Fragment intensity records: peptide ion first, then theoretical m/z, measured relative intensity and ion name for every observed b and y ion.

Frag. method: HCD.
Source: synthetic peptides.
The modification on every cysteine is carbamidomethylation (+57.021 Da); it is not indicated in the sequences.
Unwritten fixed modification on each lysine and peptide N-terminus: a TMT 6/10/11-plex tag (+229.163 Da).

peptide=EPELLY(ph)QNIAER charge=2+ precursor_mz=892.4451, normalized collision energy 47
175.1190 85 y1+
304.1616 14 y2+
359.2128 100 b1+
375.1987 24 y3+
456.2656 11 b2+
488.2827 14 y4+
585.3082 77 b3+
602.3256 11 y5+
698.3922 62 b4+
713.3423 7 y11++
730.3842 6 y6+
811.4763 29 b5+
973.4139 2 y7+
1054.5060 4 b6+
1086.4979 2 y8+
1182.5646 2 b7+
1199.5820 2 y9+
1425.6774 2 y11+

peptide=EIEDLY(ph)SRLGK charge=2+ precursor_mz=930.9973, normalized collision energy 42
359.2128 100 b1+
376.2757 14 y1+
395.2608 1 y5++
433.2972 24 y2+
472.2969 20 b2+
546.3813 17 y3+
601.3395 14 b3+
630.8312 1 y8++
658.3102 2 b8++
702.4824 2 y4+
716.3664 36 b4+
789.5144 3 y5+
829.4504 7 b5+
1032.5441 1 y6+
1072.4801 1 b6+
1145.6282 4 y7+

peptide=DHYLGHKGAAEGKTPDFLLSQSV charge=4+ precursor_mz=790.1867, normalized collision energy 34
118.0863 9 y1+
205.1183 19 y2+
323.1633 3 b3++
333.1768 1 y3+
345.1971 14 b1+
420.2089 3 y4+
437.2521 4 b7+++
456.2592 1 b8+++
476.7455 1 b6++
479.9383 5 b9+++
482.2561 9 b2+
503.6173 4 b10+++
546.6315 3 b11+++
645.3194 6 b3+
655.3745 8 b7++
683.8853 3 b8++
684.7247 10 b13+++
718.4072 15 b14+++
719.4038 8 b9++
754.9224 6 b10++
789.1005 100 b16+++
815.4249 5 b5+
819.4437 9 b11++
838.1232 66 b17+++
860.9696 3 y14++
875.8179 58 b18+++
913.5126 23 b19+++
942.5233 9 b20+++
952.4838 3 b6+
1256.6813 3 b17++

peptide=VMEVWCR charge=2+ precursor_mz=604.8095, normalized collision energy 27
175.1190 74 y1+
329.2386 67 b1+
460.2791 21 b2+
521.2289 11 y3+
589.3217 93 b3+
620.2973 61 y4+
688.3901 100 b4+
749.3399 12 y5+
874.4694 58 b5+
880.3804 74 y6+
1034.5001 35 b6+

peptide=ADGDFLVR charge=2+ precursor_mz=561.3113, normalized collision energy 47
175.1190 64 y1+
274.1874 7 y2+
301.2073 9 b1+
387.2714 4 y3+
416.2343 18 b2+
473.2557 7 b3+
534.3398 38 y4+
588.2827 100 b4+
706.3882 15 y6+
735.3511 25 b5+
821.4152 3 y7+
848.4351 4 b6+

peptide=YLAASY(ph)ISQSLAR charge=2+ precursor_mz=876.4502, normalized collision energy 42
175.1190 74 y1+
246.1561 16 y2+
359.2401 9 y3+
393.2336 100 b1+
446.2722 13 y4+
506.3176 55 b2+
574.3307 8 y5+
577.3547 44 b3+
648.3918 41 b4+
661.3628 15 y6+
735.4238 24 b5+
774.4468 4 y7+
978.4535 17 b6+
1091.5376 5 b7+
1104.5085 5 y9+
1175.5457 7 y10+
1246.5828 6 y11+

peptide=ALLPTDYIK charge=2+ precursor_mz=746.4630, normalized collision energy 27
301.2073 20 b1+
376.2757 21 y1+
414.2914 35 b2+
483.2789 2 y6++
489.3598 5 y2+
527.3754 100 b3+
539.8209 2 y7++
652.4232 41 y3+
767.4501 3 y4+
840.5028 32 b6+
868.4977 3 y5+
965.5505 69 y6+
1003.5662 4 b7+
1078.6345 13 y7+
1116.6503 4 b8+
1191.7186 7 y8+

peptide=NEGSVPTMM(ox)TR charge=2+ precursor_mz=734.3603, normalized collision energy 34
175.1190 38 y1+
276.1666 11 y2+
344.2131 33 b1+
473.2557 43 b2+
530.2772 10 b3+
617.3092 39 b4+
716.3776 100 b5+
752.3430 20 y6+
914.4781 15 b7+
995.4648 15 y9+
1045.5186 8 b8+
1124.5074 4 y10+
1293.6017 3 b10+

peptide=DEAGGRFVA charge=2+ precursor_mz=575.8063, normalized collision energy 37
189.1234 12 y2+
345.1971 39 b1+
408.2141 100 b6++
474.2397 44 b2+
481.7483 21 b7++
531.2825 26 b8++
545.2769 37 b3+
602.2983 24 b4+
606.3358 18 y6+
659.3198 23 b5+
677.3729 52 y7+
806.4155 74 y8+

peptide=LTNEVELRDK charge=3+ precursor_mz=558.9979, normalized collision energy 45
324.2055 4 y3++
343.2543 46 b1+
376.2757 71 y1+
380.7476 47 y4++
444.3019 29 b2+
491.3027 47 y2+
494.8031 12 y6++
558.3448 62 b3+
592.8455 3 b8++
616.3458 6 y8++
647.4038 2 y3+
650.3589 4 b9++
666.8697 10 y9++
687.3875 100 b4+
786.4559 22 b5+
889.5305 5 y5+
915.4985 22 b6+
988.5989 4 y6+
1028.5825 4 b7+
1117.6415 3 y7+
1231.6843 3 y8+
1299.7106 1 b9+
1332.7321 4 y9+